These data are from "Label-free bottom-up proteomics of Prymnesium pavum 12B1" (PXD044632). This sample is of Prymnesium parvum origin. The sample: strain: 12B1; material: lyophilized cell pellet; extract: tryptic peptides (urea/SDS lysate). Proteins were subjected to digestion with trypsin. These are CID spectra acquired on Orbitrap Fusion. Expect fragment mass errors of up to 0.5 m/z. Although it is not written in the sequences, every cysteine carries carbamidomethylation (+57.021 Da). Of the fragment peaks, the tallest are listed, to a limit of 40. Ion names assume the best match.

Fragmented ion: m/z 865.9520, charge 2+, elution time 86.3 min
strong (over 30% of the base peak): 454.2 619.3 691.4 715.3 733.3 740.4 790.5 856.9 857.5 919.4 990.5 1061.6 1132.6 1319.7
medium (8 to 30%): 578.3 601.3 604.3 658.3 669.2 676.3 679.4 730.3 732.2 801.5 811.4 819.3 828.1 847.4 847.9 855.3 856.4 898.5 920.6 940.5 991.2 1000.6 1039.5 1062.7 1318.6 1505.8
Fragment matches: 856.9 (prec-H2O++), 1319.7 (y12), 811.4 (b8), 819.3 (y7), 1505.8 (y14), 732.2 (y6), 801.5 (y7-H2O)
Plausible peptides:
1) KPADAQSLTSWLASQK | probable
2) LGQLGEAAAEVSSADALK picked at isotope +1 | outside chance
Modifications: none | Calculated monoisotopic mass: 1729.8999 Da | Error: -6.0 ppm | Explained intensity: 20% | Bond coverage: 5 of 15 | Protein: AAA domain-containing protein (AB1Y20_020639, A0AB34JVR8) | Residues the ladder does not order: K1-P2, A3-D4, A5-L8, W11-K16